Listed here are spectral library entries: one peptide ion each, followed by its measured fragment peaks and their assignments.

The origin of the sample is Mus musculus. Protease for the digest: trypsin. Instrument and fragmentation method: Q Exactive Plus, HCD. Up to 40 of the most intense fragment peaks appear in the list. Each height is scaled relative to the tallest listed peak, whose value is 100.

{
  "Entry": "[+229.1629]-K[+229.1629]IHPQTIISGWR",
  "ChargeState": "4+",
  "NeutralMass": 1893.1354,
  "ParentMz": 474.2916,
  "peakList": {"419.288": [100, "b3++"], "405.290": 56, "505.250": [32, "y4"], "230.169": [32, "intact tag"], "248.180": 30, "336.761": 27, "618.334": [26, "y5"], "110.071": [25, "immonium H"], "350.758": [22, "b2++"], "317.887": 20, "226.118": [18, "PQ internal"], "294.216": [17, "b1++"], "115.087": 17, "175.118": [16, "y1"], "832.463": [15, "y7"], "159.091": [14, "immonium W"], "573.362": [14, "b6-H2O++"], "309.155": 12, "102.091": 12, "382.576": 12, "442.270": 11, "354.898": [10, "b5+++"], "158.092": [10, "y1-NH3"], "345.566": 9, "418.219": [9, "y3"], "531.842": [8, "b5++"], "280.219": 8, "418.786": 8, "731.416": [8, "y6"], "543.367": 8, "587.425": [8, "b1"], "198.123": [7, "PQ-CO internal"], "120.081": 6, "301.206": 6, "344.171": [6, "y2-NH3"], "187.144": 5, "960.518": [5, "y8"], "404.789": 5, "560.354": 5, "302.730": 5}
}
Posterior probability: 99%

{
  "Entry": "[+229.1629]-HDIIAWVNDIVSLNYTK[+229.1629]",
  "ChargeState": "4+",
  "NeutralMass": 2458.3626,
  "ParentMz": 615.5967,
  "peakList": {"159.091": [100, "immonium W"], "477.322": [86, "y2"], "779.458": [79, "b5"], "376.274": [61, "y1"], "482.254": [57, "b2"], "595.338": [55, "b3"], "230.169": [52, "intact tag"], "136.075": [49, "immonium Y"], "708.421": [39, "b4"], "647.340": [33, "b9++"], "483.274": [32, "b6++"], "640.385": [32, "y3"], "248.180": 29, "284.175": 29, "390.233": [28, "b5++"], "754.427": [28, "y4"], "159.112": [24, "VS-CO internal"], "329.144": [22, "VND internal"], "173.128": [21, "SL-CO internal"], "230.076": [21, "ND internal"], "187.107": [21, "VS internal"], "201.123": [20, "SL internal"], "965.535": [19, "b6"], "354.715": [19, "b4++"], "298.172": [18, "b3++"], "343.160": [17, "NDI internal"], "258.123": [16, "AW internal"], "120.081": 16, "532.807": [14, "b7++"], "954.542": [14, "y6"], "110.071": [12, "immonium H"], "737.402": [12, "y4-NH3"], "229.117": [12, "DI internal"], "258.159": 11, "469.275": 11, "515.223": [10, "WVND internal"], "250.118": 10, "944.489": 10, "187.086": 9, "367.229": [9, "b1"]}
}
Posterior probability: 99%

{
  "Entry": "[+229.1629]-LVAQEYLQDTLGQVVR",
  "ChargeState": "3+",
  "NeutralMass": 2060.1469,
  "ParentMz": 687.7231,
  "peakList": {"136.075": [100, "immonium Y"], "770.458": [77, "b5"], "558.334": [37, "y5"], "175.118": [34, "y1"], "641.416": [31, "b4"], "933.520": [28, "b6"], "513.358": [28, "b3"], "772.464": [27, "y7"], "442.321": [27, "b2"], "887.490": [23, "y8"], "120.081": 16, "1015.549": [16, "y9"], "343.253": [16, "b1"], "662.405": 16, "230.169": [13, "intact tag"], "101.071": [13, "immonium Q"], "671.417": [13, "y6"], "515.337": 13, "742.463": [11, "a5"], "186.087": [9, "GQ internal"], "102.055": [8, "immonium E"], "242.149": [8, "LQ internal"], "998.525": [7, "y9-NH3"], "905.525": [7, "a6"], "230.113": 7, "257.160": [7, "y2-NH3"], "274.186": [7, "y2"], "1046.606": [7, "b7"], "244.092": [7, "QD internal"], "761.475": 6, "301.206": 6, "1128.636": [6, "y10"], "285.154": [6, "GQV internal"], "315.258": [6, "a1"], "327.128": 6, "241.081": 6, "373.254": [6, "y3"], "530.385": 5, "385.733": 5, "563.329": 5}
}
Posterior probability: 99%